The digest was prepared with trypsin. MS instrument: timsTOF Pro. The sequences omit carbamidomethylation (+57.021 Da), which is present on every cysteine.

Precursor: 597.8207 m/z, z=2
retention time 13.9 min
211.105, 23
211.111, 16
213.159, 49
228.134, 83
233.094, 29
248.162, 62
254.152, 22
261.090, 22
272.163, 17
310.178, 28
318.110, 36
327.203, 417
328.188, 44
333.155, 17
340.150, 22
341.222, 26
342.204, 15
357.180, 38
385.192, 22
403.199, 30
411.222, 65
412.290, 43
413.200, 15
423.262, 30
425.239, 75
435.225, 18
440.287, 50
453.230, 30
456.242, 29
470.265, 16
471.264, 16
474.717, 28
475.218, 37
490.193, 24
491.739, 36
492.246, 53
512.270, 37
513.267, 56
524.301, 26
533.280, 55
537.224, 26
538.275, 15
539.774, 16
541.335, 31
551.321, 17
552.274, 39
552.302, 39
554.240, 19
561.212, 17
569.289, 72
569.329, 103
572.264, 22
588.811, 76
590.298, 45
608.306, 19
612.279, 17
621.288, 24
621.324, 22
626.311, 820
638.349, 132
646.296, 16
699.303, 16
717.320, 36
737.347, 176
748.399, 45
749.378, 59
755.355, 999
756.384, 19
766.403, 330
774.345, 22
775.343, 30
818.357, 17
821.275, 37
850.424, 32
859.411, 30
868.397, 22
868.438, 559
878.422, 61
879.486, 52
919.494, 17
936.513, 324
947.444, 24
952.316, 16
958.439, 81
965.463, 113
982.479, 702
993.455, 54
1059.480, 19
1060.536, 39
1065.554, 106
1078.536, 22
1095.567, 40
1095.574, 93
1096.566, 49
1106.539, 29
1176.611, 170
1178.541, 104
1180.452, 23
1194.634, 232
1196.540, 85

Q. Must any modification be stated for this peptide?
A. None to report.

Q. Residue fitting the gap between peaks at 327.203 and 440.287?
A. Between the peaks lies a gap of 113.084, matching leucine or isoleucine (L/I), for which the residue mass is 113.084.

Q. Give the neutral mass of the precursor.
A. Using (m/z − 1.00728) × 2, the mass is 1193.627 Da.

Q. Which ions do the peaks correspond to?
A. {"248.162": "y2 +TK", "411.222": "y3 +Y", "512.270": "y4 +T", "569.289": "y5 +G", "626.311": "y6 +G", "755.355": "y7 +E", "868.438": "y8 +L", "982.479": "y9 +N", "491.739": "y9^2", "1095.567": "y10 +L", "213.159": "b2 +VL", "327.203": "b3 +N", "440.287": "b4 +L", "569.329": "b5 +E", "608.306": "y6-H2O", "737.347": "y7-H2O", "850.424": "y8-H2O", "965.463": "y9-NH3", "1078.536": "y10-NH3", "539.774": "y10-NH3^2", "310.178": "b3-NH3", "423.262": "b4-NH3", "551.321": "b5-H2O", "552.302": "b5-NH3", "766.403": "b8-H2O", "412.290": "a4", "541.335": "a5", "588.811": "precursor-H2O^2", "1194.634": "precursor", "228.134": "LN internal", "1096.566": "y10 iso1"}

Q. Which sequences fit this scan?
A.
1. VLNLEGGTYTK, probability 0.99
Probable second peptide in the scan: MEGIQSQLYK, 2+, precursor 598.80. Ions: b2 261.090, b3 318.110, y5 638.349, b7 774.345, y7 879.486, y8 936.513, y9 1065.554